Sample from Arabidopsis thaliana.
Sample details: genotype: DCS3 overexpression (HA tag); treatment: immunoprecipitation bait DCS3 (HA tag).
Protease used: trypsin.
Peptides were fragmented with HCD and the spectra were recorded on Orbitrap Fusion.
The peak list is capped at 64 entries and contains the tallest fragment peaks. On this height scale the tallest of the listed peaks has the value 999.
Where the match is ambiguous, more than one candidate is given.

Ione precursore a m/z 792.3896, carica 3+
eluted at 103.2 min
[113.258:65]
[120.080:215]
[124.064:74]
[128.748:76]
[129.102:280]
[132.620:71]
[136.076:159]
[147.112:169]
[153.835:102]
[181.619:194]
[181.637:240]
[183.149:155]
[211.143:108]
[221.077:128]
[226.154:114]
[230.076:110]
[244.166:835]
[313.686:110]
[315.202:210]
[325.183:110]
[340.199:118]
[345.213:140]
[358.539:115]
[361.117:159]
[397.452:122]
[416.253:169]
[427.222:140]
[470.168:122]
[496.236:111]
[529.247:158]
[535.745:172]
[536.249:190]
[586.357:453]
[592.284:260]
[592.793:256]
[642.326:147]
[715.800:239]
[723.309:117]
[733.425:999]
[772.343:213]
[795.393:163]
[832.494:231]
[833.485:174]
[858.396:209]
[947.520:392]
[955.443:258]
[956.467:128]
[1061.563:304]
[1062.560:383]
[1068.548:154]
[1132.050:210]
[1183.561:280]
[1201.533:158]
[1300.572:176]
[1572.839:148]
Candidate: LPDGMKPSELDMNDVFGLTAPK
Confidence: 0.99
Alternative assignments: none close
Calculated mass: 2374.1549 Da
Explained intensity: 61%
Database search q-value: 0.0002
Measured neutral mass: 2374.147 Da
Residues whose order the peaks leave open: L1-P2, D3-K6, P7-E9, G17-L18
Ion assignments: 120.080 (immonium F); 129.102 (y1-H2O); 147.112 (y1); 183.149 (a2); 211.143 (b2); 226.154 (y2-H2O); 230.076 (internal ND); 244.166 (y2); 315.202 (y3); 361.117 (internal DMN); 416.253 (y4); 427.222 (internal PSEL); 529.247 (internal PDGMK); 586.357 (y6); 592.284 (b11++); 642.326 (b6); 733.425 (y7); 772.343 (b14++); 832.494 (y8); 947.520 (y9); 955.443 (b9); 1061.563 (y10); 1062.560 (y10 iso1); 1068.548 (b10); 1183.561 (b11)